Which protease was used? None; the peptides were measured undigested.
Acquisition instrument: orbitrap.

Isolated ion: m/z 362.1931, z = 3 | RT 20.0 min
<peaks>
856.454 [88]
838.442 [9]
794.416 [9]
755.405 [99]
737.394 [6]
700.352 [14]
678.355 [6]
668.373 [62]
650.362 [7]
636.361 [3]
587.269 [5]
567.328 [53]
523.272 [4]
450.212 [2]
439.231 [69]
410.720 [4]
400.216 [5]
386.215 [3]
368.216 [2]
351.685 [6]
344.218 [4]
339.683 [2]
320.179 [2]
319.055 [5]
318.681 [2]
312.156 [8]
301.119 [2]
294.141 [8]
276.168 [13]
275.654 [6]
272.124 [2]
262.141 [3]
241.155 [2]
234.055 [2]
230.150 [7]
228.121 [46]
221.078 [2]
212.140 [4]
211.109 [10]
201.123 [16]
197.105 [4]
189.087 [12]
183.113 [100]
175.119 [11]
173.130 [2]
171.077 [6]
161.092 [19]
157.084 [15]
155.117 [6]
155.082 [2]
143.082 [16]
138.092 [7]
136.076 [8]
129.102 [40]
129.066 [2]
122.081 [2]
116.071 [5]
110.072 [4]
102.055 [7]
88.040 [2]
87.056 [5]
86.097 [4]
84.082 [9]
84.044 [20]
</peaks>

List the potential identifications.
EVTSTKYTR
Confidence: 99%
Competing matches: none close

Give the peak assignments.
84.044: imm. E-H2O, 84.082: imm. K-NH3, 102.055: a1, 136.076: imm. Y, 161.092: int. TS-CO, 171.077: int. TS-H2O, 175.119: y1, 189.087: int. TS, 201.123: a2, 211.109: b2-H2O, 212.140: int. TK-H2O, 230.150: int. TK, 275.654: y4-NH3++, 276.168: y2, 312.156: b3-H2O, 439.231: y3, 567.328: y4, 650.362: y5-H2O, 668.373: y5, 737.394: y6-H2O, 755.405: y6, 838.442: y7-H2O, 856.454: y7

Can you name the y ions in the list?
y1, y2, y3, y4, y5, y6 and y7.

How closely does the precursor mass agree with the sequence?
Compared with the calculated m/z (362.1926), the error amounts to +1.3 ppm.

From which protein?
Dolichyl-diphosphooligosaccharide--protein glycosyltransferase subunit TMEM258 (TMEM258, P61165), residues 40 to 48.